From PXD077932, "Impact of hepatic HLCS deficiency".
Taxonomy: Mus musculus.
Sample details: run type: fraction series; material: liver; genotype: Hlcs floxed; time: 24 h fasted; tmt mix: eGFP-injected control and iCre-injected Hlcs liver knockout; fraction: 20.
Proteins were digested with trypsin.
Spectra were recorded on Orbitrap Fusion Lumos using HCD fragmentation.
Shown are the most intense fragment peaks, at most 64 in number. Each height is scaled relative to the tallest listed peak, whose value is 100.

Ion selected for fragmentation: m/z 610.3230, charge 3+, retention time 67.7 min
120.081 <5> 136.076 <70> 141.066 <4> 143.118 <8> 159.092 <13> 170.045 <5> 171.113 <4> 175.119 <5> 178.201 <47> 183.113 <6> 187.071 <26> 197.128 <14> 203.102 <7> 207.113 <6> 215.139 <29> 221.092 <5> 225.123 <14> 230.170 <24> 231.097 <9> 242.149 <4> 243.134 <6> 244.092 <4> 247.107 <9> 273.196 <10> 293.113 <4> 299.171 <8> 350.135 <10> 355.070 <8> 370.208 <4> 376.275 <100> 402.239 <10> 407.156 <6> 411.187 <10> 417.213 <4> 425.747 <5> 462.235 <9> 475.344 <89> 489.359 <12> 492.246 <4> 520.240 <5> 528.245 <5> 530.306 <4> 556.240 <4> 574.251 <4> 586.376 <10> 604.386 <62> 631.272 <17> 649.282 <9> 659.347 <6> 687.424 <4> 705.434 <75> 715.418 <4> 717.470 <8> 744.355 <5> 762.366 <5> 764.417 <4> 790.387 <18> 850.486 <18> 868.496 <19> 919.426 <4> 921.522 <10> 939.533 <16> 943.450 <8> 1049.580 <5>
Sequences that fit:
1) ELGEYGLQAYTEVK[+229.1629] 0.99
Monoisotopic mass: 1827.9457 Da
Mass error: +0.8 ppm
Intensity explained: 76%
Protein: Aldehyde dehydrogenase, mitochondrial (Aldh2, P47738)
Protein positions: 495-508
Species: Mus musculus
Order not fixed by the main ion series: E1-L2, G3-G6
Assignments: immonium Y 136.076; int. LG-CO 143.118; int. LG 171.113; int. GE 187.071; int. TE-CO 203.102; a2 215.139; int. YG 221.092; b2-H2O 225.123; tag ion 230.170; int. TE 231.097; int. LQ 242.149; b2 243.134; int. EY 293.113; int. GLQ 299.171; int. GEY 350.135; int. GLQA 370.208; y1 376.275; int. GEYG 407.156; b4-H2O 411.187; y5-H2O(2+) 425.747; int. YGLQ 462.235; y2 475.344; b5-H2O 574.251; y3-H2O 586.376; y3 604.386; b6-H2O 631.272; b6 649.282; y4-H2O 687.424; y4 705.434; b7-H2O 744.355; b7 762.366; y5-H2O 850.486; y5 868.496; y6-H2O 921.522; y6 939.533; b9-H2O 943.450; y7-H2O 1049.580